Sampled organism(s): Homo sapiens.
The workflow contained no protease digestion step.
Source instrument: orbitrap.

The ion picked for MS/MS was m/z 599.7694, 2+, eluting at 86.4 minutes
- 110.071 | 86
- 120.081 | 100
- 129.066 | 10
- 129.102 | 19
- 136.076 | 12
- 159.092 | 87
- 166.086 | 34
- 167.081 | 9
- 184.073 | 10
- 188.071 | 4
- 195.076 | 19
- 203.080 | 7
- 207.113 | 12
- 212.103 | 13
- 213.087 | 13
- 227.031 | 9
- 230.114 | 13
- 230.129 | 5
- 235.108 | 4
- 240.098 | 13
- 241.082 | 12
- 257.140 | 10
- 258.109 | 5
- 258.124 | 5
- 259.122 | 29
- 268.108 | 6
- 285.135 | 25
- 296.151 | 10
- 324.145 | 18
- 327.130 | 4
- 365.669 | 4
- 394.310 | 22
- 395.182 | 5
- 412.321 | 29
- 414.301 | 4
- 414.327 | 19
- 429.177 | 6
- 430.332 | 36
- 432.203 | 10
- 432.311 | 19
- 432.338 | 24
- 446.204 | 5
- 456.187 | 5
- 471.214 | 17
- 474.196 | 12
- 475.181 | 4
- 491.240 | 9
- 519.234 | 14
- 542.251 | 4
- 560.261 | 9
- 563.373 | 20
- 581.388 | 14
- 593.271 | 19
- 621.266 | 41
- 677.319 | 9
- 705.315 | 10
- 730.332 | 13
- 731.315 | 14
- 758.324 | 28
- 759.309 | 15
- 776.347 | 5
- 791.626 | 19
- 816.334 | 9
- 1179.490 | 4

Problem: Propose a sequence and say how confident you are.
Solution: {"QESFFHWAF": 0.99}

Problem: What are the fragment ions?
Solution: 110.071 [Imm-H], 120.081 [Imm-F], 159.092 [Imm-W], 166.086 [y(1)+], 207.113 [SF-CO internal], 230.114 [a(2)+], 230.129 [WA-CO internal], 235.108 [SF internal], 240.098 [b(2)-H2O+], 241.082 [b(2)-NH3+], 257.140 [FH-CO internal], 258.109 [b(2)+], 258.124 [WA internal], 285.135 [FH internal], 296.151 [HW-CO internal], 324.145 [HW internal], 327.130 [b(3)-H2O+], 395.182 [HWA internal], 432.203 [FFH internal], 471.214 [y(7)++], 474.196 [b(4)-H2O+], 475.181 [b(4)-NH3+], 519.234 [SFFH internal], 542.251 [y(4)-H2O+], 560.261 [y(4)+], 621.266 [b(5)-H2O+], 758.324 [b(6)-H2O+], 759.309 [b(6)-NH3+], 776.347 [b(6)+]

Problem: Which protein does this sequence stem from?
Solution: Xaa-Pro dipeptidase (PEPD, P12955), residues 67 to 75.